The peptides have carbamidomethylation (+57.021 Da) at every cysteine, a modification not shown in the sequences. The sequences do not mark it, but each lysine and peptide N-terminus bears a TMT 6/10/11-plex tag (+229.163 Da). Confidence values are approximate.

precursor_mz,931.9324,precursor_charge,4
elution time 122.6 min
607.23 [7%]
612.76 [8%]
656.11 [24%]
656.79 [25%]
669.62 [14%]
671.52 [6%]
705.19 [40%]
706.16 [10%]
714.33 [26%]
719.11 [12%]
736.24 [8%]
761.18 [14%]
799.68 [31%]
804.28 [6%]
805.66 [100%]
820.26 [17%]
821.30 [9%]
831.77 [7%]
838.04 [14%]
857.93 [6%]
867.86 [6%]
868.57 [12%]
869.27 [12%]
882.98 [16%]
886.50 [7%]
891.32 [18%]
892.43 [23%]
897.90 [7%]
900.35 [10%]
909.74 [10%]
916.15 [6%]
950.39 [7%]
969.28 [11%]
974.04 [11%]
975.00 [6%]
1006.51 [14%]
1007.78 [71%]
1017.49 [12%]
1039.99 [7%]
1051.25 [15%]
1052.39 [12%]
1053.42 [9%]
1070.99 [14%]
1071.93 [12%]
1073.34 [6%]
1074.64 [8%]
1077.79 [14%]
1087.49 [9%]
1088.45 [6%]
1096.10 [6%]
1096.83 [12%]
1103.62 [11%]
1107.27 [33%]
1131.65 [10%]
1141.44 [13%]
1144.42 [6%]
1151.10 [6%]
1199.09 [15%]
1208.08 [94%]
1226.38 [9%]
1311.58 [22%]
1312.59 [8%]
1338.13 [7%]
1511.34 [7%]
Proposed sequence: VLFLTDLHWDHEYLEGTDPYCADPLCCR
Match confidence: 0.99
Modifications: only the fixed ones
Formula: C163[13C]4H243N40[15N]O50S3
Calculated mass: 3723.6999 Da
Precursor error: +0.2 ppm
Share of listed intensity explained: 47%
Cleavages seen: 9 of 27
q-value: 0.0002
From protein: Sphingomyelin phosphodiesterase (Smpd1, Q04519)
Protein positions: 199-226
Taxon: Mus musculus
Order taken from the database: V1-E12, Y13-L14, G16-D18, P19-Y20, P24-L25, C26-R28
Marked peaks: 805.66 b18+++, 1208.08 b18++, 1007.78 b23+++, 705.19 y5, 1311.58 y10, 891.32 y7, 820.26 y6, 1051.25 y8, 1077.79 b25+++, 1006.51 b14++, 1070.99 b15++, 868.57 b12++, 1052.39 y8 M+1, 706.16 y5 M+1, 821.30 y6 M+1, 1312.59 y10 M+1

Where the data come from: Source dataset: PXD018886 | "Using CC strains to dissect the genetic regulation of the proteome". Sample organism: Mus musculus. Recorded for this sample: material: liver; strain: Collaborative Cross inbred strains (mixed); mixed: 10 Collaborative Cross mice of both sexes plus pooled reference channel. Peptides were produced with trypsin as the protease. For these measurements the instrument was Orbitrap Fusion Lumos and fragmentation was done by CID. The fragment scans are low resolution (about ±0.5 m/z).